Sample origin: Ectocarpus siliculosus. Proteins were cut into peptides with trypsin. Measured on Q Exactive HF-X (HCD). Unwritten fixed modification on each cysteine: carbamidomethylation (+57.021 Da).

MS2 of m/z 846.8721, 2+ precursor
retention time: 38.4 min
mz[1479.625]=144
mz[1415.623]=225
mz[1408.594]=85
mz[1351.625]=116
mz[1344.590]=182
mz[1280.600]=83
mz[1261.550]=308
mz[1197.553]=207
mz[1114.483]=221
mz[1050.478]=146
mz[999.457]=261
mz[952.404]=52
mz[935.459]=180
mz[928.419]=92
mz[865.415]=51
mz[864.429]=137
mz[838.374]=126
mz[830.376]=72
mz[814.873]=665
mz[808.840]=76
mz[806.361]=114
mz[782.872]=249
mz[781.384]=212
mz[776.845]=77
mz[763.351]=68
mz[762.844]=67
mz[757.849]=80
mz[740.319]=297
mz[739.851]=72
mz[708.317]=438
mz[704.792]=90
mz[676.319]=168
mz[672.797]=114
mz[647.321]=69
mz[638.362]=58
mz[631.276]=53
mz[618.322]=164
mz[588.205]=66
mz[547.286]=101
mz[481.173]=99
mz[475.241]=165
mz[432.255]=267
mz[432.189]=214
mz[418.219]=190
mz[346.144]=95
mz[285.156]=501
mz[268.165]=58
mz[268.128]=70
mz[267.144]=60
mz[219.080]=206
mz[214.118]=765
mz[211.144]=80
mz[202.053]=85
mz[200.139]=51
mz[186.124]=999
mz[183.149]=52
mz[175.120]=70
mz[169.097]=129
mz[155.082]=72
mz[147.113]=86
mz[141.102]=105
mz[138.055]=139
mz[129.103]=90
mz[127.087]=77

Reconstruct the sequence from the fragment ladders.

The precursor is at m/z 846.8721, its charge is 2+, and its neutral mass is 1691.730 Da.

y ladder (C-terminus first), start = water + proton (19.018):
y1 147.113: +128.095 = K
y3 432.255: +285.142 = tentatively E + R, or V + W, order unknown
y4 547.286: +115.031 = D
y5 618.322: +71.036 = A
y6 781.384: +163.062 = Y
y7 928.419: +147.035 = M(+15.99)
y8 999.457: +71.038 = A
y9 1114.483: +115.026 = D
y10 1261.550: +147.067 = F
y11 1408.594: +147.044 = M(+15.99)
y12 1479.625: +71.031 = A
What is left from the last y ion to MH+: 213.11 = tentatively G + R, or N + V, order unknown

b series, N-terminal end first, starting from the mass of a proton (1.007):
b2 214.118: +213.111 = tentatively G + R, or N + V, order unknown
b3 285.156: +71.038 = A
b4 432.189: +147.033 = M(+15.99)

Together the steps give [213.111 Da]AM(ox)FDAM(ox)YAD[285.142 Da]K, with each open stretch written as its mass.

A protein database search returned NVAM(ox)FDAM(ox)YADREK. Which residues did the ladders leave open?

213.111: NV, 213.111 by calculation
285.142: RE, 285.144 by calculation
The peptide's calculated mass is 1691.728 Da.

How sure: 99%
Assignments:
147.113 y1
432.255 y3
547.286 y4
618.322 y5
781.384 y6
928.419 y7
999.457 y8
1114.483 y9
1261.550 y10
631.276 y10 2+
1408.594 y11
704.792 y11 2+
1479.625 y12
740.319 y12 2+
214.118 b2
285.156 b3
432.189 b4
129.103 y1-H2O
935.459 y8-CH4SO
1050.478 y9-CH4SO
1197.553 y10-CH4SO
1344.590 y11-CH4SO
672.797 y11-CH4SO 2+
1415.623 y12-CH4SO
708.317 y12-CH4SO 2+
267.144 b3-H2O
268.128 b3-NH3
186.124 a2
814.873 parent-CH4SO 2+
219.080 AM(ox) internal
481.173 AM(ox)FD internal